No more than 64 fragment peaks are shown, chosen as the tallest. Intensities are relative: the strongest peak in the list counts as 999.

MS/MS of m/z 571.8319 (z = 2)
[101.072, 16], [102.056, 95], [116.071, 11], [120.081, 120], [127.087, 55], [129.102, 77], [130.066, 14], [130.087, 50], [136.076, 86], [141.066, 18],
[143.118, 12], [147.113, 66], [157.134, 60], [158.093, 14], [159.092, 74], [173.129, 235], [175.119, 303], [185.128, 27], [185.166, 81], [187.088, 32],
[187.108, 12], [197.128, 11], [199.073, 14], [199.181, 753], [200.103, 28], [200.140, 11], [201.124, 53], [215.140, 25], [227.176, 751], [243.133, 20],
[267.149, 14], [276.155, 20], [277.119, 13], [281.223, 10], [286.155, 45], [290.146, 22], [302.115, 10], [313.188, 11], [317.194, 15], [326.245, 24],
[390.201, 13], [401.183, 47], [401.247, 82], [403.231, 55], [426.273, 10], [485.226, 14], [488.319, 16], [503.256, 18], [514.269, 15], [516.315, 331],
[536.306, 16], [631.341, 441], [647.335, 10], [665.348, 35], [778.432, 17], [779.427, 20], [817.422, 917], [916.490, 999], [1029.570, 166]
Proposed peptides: {"ILVWDLLDR": "99%"}
Modifications: none
Theoretical neutral mass: 1141.6495 Da
Matched intensity: 76%
Bonds covered: 8 of 8
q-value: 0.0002
Observed mass: 1141.649 Da
Order taken from the database: none
Identified fragments:
- 158.093: y1-NH3
- 159.092: Imm-W
- 175.119: y1
- 199.181: a2
- 227.176: b2
- 286.155: VW internal
- 290.146: y2
- 302.115: WD internal
- 326.245: b3
- 401.183: VWD internal
- 403.231: y3
- 514.269: LVWD internal
- 516.315: y4
- 631.341: y5
- 817.422: y6
- 916.490: y7
- 1029.570: y8

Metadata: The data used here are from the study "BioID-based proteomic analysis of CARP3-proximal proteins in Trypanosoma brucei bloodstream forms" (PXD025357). Sample organism: Trypanosoma brucei. Protein cleavage by trypsin. Mass spectrometer: Q Exactive. Note that fragments of known charge are reported as if singly charged.